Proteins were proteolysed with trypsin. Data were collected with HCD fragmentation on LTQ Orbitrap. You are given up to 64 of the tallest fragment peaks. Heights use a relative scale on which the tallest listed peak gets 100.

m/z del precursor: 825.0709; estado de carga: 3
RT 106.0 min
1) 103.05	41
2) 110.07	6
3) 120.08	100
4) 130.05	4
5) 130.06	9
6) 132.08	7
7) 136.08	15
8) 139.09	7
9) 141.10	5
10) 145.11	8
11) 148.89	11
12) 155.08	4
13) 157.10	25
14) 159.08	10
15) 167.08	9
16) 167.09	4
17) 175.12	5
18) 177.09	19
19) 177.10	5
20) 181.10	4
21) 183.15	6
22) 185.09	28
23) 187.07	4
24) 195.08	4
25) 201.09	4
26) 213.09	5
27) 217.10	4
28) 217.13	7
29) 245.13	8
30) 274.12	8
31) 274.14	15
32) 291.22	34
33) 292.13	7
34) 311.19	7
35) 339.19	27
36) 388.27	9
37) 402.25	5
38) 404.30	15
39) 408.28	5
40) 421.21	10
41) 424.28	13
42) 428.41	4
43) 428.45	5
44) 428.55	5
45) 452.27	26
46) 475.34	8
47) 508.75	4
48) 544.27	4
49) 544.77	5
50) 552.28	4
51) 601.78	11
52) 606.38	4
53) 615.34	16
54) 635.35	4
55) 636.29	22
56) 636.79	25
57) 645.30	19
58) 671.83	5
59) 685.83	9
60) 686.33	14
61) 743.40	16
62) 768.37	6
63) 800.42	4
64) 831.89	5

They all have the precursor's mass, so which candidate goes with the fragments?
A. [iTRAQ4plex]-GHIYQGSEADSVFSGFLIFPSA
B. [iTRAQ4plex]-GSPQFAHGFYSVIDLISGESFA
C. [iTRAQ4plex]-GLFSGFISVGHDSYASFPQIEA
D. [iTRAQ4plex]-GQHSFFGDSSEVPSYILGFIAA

A; [iTRAQ4plex]-GHIYQGSEADSVFSGFLIFPSA. Matched b and y ions: 13 for A, 0 for B, 0 for C and 0 for D.

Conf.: high, 90%
Peaks accounted for:
m/z 110.07: immonium H
m/z 120.08: immonium F
m/z 136.08: immonium Y
m/z 145.11: intact tag
m/z 157.10: internal PS-CO
m/z 159.08: y2-H2O
m/z 167.08: internal PS-H2O
m/z 177.09: y2
m/z 185.09: internal PS
m/z 187.07: internal AD
m/z 201.09: internal EA
m/z 217.13: internal FP-CO
m/z 245.13: internal FP
m/z 274.14: y3
m/z 292.13: internal YQ
m/z 311.19: a2
m/z 339.19: b2
m/z 421.21: y4
m/z 424.28: a3
m/z 452.27: b3
m/z 508.75: b8 2+
m/z 544.27: b9 2+
m/z 544.77: b9 2+ isotope
m/z 601.78: b10 2+
m/z 615.34: b4
m/z 636.29: b11-H2O 2+
m/z 636.79: b11-H2O 2+ isotope
m/z 645.30: b11 2+
m/z 685.83: b12-H2O 2+
m/z 686.33: b12-H2O 2+ isotope
m/z 743.40: b5
m/z 768.37: b13 2+
m/z 800.42: b6
m/z 831.89: b15-NH3 2+